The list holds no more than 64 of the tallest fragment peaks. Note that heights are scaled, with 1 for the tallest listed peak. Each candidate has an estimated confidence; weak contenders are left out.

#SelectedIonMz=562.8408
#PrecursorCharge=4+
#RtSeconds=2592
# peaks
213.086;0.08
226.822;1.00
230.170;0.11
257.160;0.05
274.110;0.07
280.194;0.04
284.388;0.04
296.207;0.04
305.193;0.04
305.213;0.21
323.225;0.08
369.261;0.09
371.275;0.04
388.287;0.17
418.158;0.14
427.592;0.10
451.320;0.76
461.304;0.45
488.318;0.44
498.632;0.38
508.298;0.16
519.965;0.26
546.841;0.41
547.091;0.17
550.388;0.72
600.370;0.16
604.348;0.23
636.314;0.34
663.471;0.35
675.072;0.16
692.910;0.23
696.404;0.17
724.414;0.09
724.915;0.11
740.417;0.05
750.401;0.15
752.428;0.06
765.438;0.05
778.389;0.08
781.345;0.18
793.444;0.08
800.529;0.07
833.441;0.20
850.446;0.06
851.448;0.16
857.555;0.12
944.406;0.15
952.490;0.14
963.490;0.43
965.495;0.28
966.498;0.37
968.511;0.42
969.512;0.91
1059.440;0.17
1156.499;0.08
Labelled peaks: y1 +K[TMTpro] = 451.320, y2 +V = 550.388, y3 +L = 663.471, y4 +H = 800.529, y5 +G = 857.555, b1++ +[TMTpro]-K[TMTpro] = 369.261, b6++ = 696.404, b7++ +G = 724.915, b8++ +H = 793.444, p-CH4SO++++ = 546.841, tag ion = 305.213, p-CH4SO++++ iso1 = 547.091
Sequence: [TMTpro]-K[TMTpro]LEM[Oxidation]HQGHLVK[TMTpro] 99%
Modifications: a TMTpro tag on the N-terminus, a TMTpro tag on K1, oxidation on M4 and a TMTpro tag on K11; Calculated mass: 2247.3343 Da; Error: -0.1 ppm; Backbone bonds with an ion: 6 of 10; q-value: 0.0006; Observed mass: 2247.334 Da

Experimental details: Proteins were proteolysed with trypsin. What were the spectra measured on? Orbitrap Fusion Lumos.